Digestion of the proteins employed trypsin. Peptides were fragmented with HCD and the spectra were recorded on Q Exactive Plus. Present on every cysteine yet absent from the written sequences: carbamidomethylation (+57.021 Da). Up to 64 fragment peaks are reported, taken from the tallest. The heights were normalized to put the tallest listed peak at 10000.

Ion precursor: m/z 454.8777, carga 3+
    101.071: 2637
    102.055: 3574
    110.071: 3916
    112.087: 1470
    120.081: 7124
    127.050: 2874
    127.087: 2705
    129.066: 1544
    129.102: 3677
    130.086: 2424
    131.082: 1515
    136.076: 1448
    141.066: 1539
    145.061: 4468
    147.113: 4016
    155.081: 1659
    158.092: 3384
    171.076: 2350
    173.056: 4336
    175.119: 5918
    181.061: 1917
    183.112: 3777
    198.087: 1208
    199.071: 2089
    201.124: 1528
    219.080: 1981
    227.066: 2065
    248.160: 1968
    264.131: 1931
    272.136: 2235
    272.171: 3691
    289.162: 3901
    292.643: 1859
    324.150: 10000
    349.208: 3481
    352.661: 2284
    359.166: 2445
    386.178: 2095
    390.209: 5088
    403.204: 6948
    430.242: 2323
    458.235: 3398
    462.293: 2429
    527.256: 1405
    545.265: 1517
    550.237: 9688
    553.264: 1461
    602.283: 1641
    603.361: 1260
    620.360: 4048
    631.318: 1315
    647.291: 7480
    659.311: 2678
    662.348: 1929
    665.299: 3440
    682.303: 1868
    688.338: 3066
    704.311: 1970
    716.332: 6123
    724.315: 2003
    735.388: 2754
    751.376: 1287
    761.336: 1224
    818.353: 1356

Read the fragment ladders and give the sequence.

Charge 3+ and m/z 454.8777 put the neutral mass of the precursor at 1361.611 Da.

The y ions, taken from the C-terminus, build up from water plus a proton (19.018):
y1 175.119: +156.101 = R
y2 289.162: +114.043 = N
y3 390.209: +101.047 = T
y4 550.237: +160.028 = C(+57.02)
y5 647.291: +97.054 = P
y6 704.311: +57.020 = G
y7 761.336: +57.025 = G
y8 818.353: +57.017 = G
From: last y ion; to: whole peptide (MH+); difference: 544.27 = residues not identified by this step

b series read N-terminus first; origin at a proton (1.007):
b2 272.136: +271.129 = possibly D + R (order not shown)
b3 359.166: +87.030 = S
b4 458.235: +99.069 = V
b5 545.265: +87.030 = S
b6 602.283: +57.018 = G
b7 659.311: +57.028 = G
b8 716.332: +57.021 = G

Together the steps give <gap 271.129>SVSGGGPCTNR, with each open stretch written as its mass.

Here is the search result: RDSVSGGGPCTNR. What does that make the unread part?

Gap 271.129 -> RD (271.128)
Calculated mass 1361.611 Da; observed 1361.611 Da.

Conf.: almost certain
Peak assignments: 175.12 [y1 +R], 289.16 [y2 +N], 390.21 [y3 +T], 550.24 [y4 +C], 647.29 [y5 +P], 324.15 [y5++], 704.31 [y6 +G], 352.66 [y6++], 761.34 [y7 +G], 818.35 [y8 +G], 272.14 [b2 +RD], 359.17 [b3 +S], 458.24 [b4 +V], 545.27 [b5 +S], 602.28 [b6 +G], 659.31 [b7 +G], 716.33 [b8 +G], 158.09 [y1-NH3], 527.26 [b5-H2O], 264.13 [b5-H2O++], 292.64 [b6-H2O++], 430.24 [a4], 631.32 [a7], 688.34 [a8], 127.05 [int SG-H2O], 127.09 [int GP-CO], 145.06 [int SG], 155.08 [int GP], 112.09 [Imm-R-NH3]
Another precursor seems to contribute: DGDGTITTK (2+), giving 147.11 [y1], 173.06 [b2], 248.16 [y2], 349.21 [y3], 462.29 [y4], 620.36 [y6], 735.39 [y7]